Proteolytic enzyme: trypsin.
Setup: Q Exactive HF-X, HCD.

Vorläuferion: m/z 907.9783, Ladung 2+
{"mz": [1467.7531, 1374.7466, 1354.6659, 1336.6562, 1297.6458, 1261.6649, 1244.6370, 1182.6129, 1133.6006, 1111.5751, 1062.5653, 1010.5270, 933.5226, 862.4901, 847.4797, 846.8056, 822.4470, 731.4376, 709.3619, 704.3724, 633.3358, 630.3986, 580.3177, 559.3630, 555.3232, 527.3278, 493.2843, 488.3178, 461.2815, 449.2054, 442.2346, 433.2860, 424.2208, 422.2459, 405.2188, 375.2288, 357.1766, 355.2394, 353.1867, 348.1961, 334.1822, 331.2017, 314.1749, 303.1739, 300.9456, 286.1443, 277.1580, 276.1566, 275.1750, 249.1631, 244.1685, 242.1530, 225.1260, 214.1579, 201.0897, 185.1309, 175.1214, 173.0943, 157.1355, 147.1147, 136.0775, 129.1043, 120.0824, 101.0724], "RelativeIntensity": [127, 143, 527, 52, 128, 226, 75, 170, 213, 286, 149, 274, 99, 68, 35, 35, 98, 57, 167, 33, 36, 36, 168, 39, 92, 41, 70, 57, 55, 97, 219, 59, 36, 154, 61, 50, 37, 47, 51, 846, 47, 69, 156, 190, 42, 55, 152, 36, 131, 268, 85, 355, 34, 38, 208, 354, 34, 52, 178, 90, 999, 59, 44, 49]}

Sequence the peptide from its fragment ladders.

Precursor (2+) at m/z 907.9783: neutral mass 1813.942 Da.

Starting from water plus a proton (19.018), the y series reads from the C-terminus:
y1 147.1147: +128.0969 = K
y? 275.1750: +128.0603 = possibly Q, or A + G
y? 422.2459: +147.0709 = F
y? 493.2843: +71.0384 = A
y? 580.3177: +87.0334 = S
y? 709.3619: +129.0442 = E
y? 822.4470: +113.0851 = L/I
y? 1010.5270: +188.0800 = possibly G + M, or S + T
y? 1111.5751: +101.0481 = T
y? 1182.6129: +71.0378 = A
y? 1297.6458: +115.0329 = D
y? 1354.6659: +57.0201 = G
y? 1467.7531: +113.0872 = L/I
Difference between MH+ and the last y ion: 347.20 = unidentified residues

b-ion ladder, read starting at the N-terminus, from a single proton (1.007):
b2 185.1309: +184.1236 = possibly A + L/I
b3 348.1961: +163.0652 = Y
b4 461.2815: +113.0854 = L/I
b6 633.3358: +172.0543 = possibly D + G
b7 704.3724: +71.0366 = A

Partial sequence: <184.1236>YLGDAT<188.0800>LESAF<128.0603>K. Read L as L or I.

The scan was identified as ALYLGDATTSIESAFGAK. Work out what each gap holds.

The gap of 184.1236 is AL, calculated 184.121.
The gap of 188.0800 is TS, calculated 188.080.
The gap of 128.0603 is GA, calculated 128.059.
Its calculated mass is 1813.910 Da, and the precursor gives 1813.942.

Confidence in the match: high, 99%
What each peak is: y1 = 147.1147; y3 = 275.1750; y4 = 422.2459; y5 = 493.2843; y6 = 580.3177; y7 = 709.3619; y8 = 822.4470; y10 = 1010.5270; y11 = 1111.5751; y12 = 1182.6129; y13 = 1297.6458; y14 = 1354.6659; y15 = 1467.7531; b2 = 185.1309; b3 = 348.1961; b4 = 461.2815; b6 = 633.3358; b7 = 704.3724; y1-H2O = 129.1043; y4-NH3 = 405.2188; y14-H2O = 1336.6562; a2 = 157.1355; a4 = 433.2860; internal AT = 173.0943; internal LY-CO = 249.1631; internal LY = 277.1580; internal LGD = 286.1443; internal YLG = 334.1822; Imm-F = 120.0824; Imm-Y = 136.0775
Another precursor seems to contribute: AELQIQAEAMTAALVEK [z=2] - b2 = 201.0897; y2 = 276.1566; b3 = 314.1749; y3 = 375.2288; b4 = 442.2346; y4 = 488.3178; b5 = 555.3232; y7 = 731.4376; y9 = 933.5226; y10 = 1062.5653; y11 = 1133.6006; y12 = 1261.6649; y13 = 1374.7466